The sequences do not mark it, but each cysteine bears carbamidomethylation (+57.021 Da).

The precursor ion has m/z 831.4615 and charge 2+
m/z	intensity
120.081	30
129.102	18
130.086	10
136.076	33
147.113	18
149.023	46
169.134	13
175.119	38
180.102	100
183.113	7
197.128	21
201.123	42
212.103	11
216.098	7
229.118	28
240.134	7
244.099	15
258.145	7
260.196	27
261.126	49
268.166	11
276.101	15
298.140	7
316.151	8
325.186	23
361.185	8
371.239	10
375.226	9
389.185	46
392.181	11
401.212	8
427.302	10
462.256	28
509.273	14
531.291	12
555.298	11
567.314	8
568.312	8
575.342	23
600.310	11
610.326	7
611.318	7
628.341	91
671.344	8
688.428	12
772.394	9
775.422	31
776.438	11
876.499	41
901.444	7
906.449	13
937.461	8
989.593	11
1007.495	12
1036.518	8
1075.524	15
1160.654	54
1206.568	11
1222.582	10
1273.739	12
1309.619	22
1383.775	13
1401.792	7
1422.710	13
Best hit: LM[+15.9949]QLGNITSLLSDLK
Certainty: 99%
PTMs: oxidation on M2
Calculated monoisotopic mass: 1660.9070 Da
Precursor mass error: +0.9 ppm
Measured neutral mass: 1660.908 Da
Stretches of unproven order: L1-M2, G5-N6, T8-S9
Identified fragments:
m/z 129.102: y1-H2O
m/z 130.086: y1-NH3
m/z 147.113: y1
m/z 197.128: b2-CH4SO
m/z 260.196: y2
m/z 261.126: b2
m/z 298.140: int LSD-H2O
m/z 316.151: int LSD
m/z 325.186: b3-CH4SO
m/z 361.185: a3
m/z 375.226: y3
m/z 389.185: b3
m/z 462.256: y4
m/z 575.342: y5
m/z 688.428: y6
m/z 876.499: y8
m/z 989.593: y9
m/z 1160.654: y11
m/z 1273.739: y12
m/z 1383.775: y13-H2O
m/z 1401.792: y13

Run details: The origin of the sample is Schistosoma mansoni. The study maps the proteins of the esophagus and gut of adult Schistosoma mansoni to find vaccine candidates targeted by protective immunity. Dissected esophageal fragments and male heads were compared by shotgun proteomics with the posterior third of the male body, used as a reference proteome for relative quantification. The sample: material: male head; time: adult, 45 days after mouse infection; sex: male. The protease used was trypsin.